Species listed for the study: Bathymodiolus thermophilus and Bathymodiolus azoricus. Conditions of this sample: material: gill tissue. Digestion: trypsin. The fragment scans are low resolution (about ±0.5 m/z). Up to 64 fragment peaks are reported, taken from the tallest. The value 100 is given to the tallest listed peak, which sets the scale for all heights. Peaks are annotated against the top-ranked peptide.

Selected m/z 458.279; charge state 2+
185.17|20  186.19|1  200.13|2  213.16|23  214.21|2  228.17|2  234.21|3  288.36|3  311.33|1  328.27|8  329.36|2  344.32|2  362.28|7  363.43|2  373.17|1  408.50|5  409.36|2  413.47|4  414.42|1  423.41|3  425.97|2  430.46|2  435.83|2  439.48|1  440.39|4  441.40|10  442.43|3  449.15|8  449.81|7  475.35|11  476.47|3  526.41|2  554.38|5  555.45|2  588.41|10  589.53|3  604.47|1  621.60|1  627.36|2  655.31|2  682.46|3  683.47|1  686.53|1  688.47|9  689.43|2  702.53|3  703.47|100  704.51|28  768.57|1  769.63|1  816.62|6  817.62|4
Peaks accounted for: 234.21 is y2, 362.28 is y3, 475.35 is y4, 588.41 is y5, 703.47 is y6, 816.62 is y7, 213.16 is b2, 328.27 is b3, 441.40 is b4, 554.38 is b5, 682.46 is b6, 423.41 is b4-H2O, 185.17 is a2, 526.41 is a5, 449.15 is prec-H2O++, 363.43 is y3 isotope, 442.43 is b4 isotope, 476.47 is y4 isotope, 555.45 is b5 isotope, 589.53 is y5 isotope, 683.47 is b6 isotope, 704.51 is y6 isotope, 817.62 is y7 isotope
Peptide: VLDLLQSK
Confidence in the match: secure, 99%
Modified residues: none; Molecular formula: C41H74N10O13; Calculated monoisotopic mass: 914.5437 Da; Intensity explained: 79%; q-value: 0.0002; Measured neutral mass: 914.543 Da